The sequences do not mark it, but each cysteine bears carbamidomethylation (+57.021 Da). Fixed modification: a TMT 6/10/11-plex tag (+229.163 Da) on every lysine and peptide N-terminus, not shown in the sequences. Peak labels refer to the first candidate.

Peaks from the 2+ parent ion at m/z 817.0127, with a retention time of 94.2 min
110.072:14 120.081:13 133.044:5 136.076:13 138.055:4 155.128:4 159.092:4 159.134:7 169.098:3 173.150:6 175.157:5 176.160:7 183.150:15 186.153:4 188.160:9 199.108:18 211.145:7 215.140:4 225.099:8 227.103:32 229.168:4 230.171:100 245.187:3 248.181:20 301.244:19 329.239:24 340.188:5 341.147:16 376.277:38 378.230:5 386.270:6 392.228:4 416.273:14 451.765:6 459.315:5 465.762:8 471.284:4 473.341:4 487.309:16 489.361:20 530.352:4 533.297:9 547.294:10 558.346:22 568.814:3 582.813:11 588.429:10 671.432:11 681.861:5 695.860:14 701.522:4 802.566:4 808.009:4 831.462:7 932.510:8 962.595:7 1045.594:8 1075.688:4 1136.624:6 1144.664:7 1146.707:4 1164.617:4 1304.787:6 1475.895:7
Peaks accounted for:
* 376.277 = y1
* 489.361 = y2
* 588.429 = y3
* 802.566 = y5
* 962.595 = y6
* 1075.688 = y7
* 1146.707 = y8
* 1304.787 = y10
* 329.239 = b1
* 416.273 = b2
* 487.309 = b3
* 558.346 = b4
* 671.432 = b5
* 831.462 = b6
* 932.510 = b7
* 1045.594 = b8
* 1144.664 = b9
* 301.244 = a1
* 459.315 = a3
* 530.352 = a4
* 808.009 = prec-H2O++
* 133.044 = imm(C(cam))
* 230.171 = tag ion
Possible sequences:
  VSAALCTLVLK 0.99
Mods: only the fixed ones
Monoisotopic mass: 1632.0050 Da
Precursor mass error: +3.6 ppm
Bond coverage: 10 of 10
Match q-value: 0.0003
Protein match: Leucine rich alpha-2-glycoprotein 1 (LRG1, A0AAA9TBW3)
Organism: Bos taurus
Residues the ladder does not order: none

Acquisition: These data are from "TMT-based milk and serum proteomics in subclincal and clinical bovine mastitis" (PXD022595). Derived from Bos taurus. Naturally occurring bovine mastitis was studied by quantifying milk and serum proteome changes in healthy cows, cows with subclinical mastitis and cows with clinical mastitis. Samples from individual cows were TMT sixplex labelled together with a pooled internal standard and analysed by shotgun LC-MS/MS; these runs are the serum sets. The sample: material: serum. The digesting enzyme was trypsin. Instrument = Q Exactive.